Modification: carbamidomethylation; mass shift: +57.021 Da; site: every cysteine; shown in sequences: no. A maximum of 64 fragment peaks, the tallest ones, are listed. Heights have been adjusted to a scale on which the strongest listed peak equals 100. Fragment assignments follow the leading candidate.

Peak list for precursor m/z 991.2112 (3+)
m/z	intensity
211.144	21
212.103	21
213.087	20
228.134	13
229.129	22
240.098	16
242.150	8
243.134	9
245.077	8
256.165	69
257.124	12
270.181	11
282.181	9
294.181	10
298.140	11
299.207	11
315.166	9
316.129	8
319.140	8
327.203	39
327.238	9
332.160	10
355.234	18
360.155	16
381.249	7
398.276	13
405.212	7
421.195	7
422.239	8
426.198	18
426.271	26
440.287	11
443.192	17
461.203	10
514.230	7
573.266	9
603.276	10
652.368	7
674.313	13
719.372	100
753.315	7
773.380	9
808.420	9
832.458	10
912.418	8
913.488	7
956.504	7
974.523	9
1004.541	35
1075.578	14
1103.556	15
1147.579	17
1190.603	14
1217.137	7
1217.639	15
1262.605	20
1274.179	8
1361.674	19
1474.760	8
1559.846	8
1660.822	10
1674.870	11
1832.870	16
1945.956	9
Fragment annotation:
242.150 int(AGL)
256.165 b3
270.181 int(VVA)
282.181 int(AIP)
294.181 y2
298.140 int(PAE)
299.207 int(GLK)
319.140 int(NGF)
327.238 a4
355.234 b4
398.276 a5
405.212 y3-NH3
422.239 y3
426.198 int(PAEQ)
426.271 b5
573.266 int(PAEQF)
719.372 y6
832.458 y7
974.523 y9
1190.603 y11
1217.137 y23²⁺
1217.639 y23²⁺ M+1
1559.846 y15
1674.870 y16
Top hit: GVVVAIENGFVLVDAGLKSEAAIPAEQFK (prob. 90%)
Mods: none; Molecular formula: C136H219N33O41; Bond coverage: 12 of 28; Protein match: 30S ribosomal protein S1 (rpsA, B6EIY0); Position in protein: 26-54

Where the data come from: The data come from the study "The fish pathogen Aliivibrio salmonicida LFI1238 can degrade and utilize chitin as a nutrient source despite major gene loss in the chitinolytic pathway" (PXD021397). Biological source: Aliivibrio salmonicida LFI1238. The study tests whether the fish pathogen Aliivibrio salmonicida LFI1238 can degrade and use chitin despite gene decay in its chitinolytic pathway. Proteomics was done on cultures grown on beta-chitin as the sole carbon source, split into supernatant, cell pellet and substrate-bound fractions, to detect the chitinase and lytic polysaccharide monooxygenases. Recorded for this sample: strain: LFI1238; medium: minimal medium with 1% beta-chitin as sole carbon source; time: mid-exponential phase. Digestion of the proteins employed trypsin. The mass spectrometer used was Q Exactive, with HCD as the fragmentation method.